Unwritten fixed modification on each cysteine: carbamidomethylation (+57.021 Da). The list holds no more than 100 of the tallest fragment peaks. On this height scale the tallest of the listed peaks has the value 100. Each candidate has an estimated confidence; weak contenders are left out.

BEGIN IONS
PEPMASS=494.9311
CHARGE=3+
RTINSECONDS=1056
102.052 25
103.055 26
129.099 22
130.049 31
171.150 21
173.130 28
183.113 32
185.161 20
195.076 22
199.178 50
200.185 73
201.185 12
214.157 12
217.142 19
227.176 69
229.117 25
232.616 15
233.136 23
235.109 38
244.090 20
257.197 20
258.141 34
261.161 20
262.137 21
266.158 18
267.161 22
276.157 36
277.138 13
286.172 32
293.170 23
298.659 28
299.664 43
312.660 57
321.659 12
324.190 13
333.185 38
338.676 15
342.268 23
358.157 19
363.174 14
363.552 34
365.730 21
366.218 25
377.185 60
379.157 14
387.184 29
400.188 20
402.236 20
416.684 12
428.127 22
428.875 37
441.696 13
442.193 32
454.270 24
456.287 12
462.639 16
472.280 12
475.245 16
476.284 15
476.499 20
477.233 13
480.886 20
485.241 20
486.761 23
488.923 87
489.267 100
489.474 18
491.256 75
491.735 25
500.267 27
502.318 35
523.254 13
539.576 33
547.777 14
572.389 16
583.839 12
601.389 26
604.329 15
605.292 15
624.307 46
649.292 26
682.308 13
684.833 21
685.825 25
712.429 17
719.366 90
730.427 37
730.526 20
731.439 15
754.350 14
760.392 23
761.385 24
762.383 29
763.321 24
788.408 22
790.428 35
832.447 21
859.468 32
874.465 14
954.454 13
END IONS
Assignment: KHTDAAEEVLLEK
Confidence in the match: 99%
Modified residues: none; Error: -0.7 ppm; Matched intensity: 21%; Bond coverage: 8 of 12; Protein match: 3-hydroxyisobutyryl-CoA hydrolase, mitochondrial (HIBCH, Q6NVY1); Protein positions: 30-42; Taxon: Homo sapiens; Measured neutral mass: 1481.771 Da; Termini: one end was not made by the enzyme
Peak identities: 232.616 -> b4-H2O++; 258.141 -> y2-H2O; 266.158 -> b2; 276.157 -> y2; 277.138 -> b5++; 312.660 -> b6++; 358.157 -> internal EEV; 377.185 -> b7++; 441.696 -> b8++; 488.923 -> p-H2O+++; 502.318 -> y4; 547.777 -> b10++; 601.389 -> y5; 604.329 -> b11++; 624.307 -> b6; 712.429 -> y6-H2O; 730.427 -> y6; 859.468 -> y7

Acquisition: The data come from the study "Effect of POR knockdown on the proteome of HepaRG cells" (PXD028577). Sample: Homo sapiens. Proteomic effects of CRISPR/Cas9-mediated POR knockdown in the human hepatic cell line HepaRG were studied. Two independent POR knockdown lines were compared with a vector control line using label-free LC-MS/MS, with three biological replicates each. Sample conditions: strain: HepaRG; material: differentiated HepaRG cells. Protease: trypsin. Spectra were acquired on 6550 iFunnel Q-TOF LC/MS.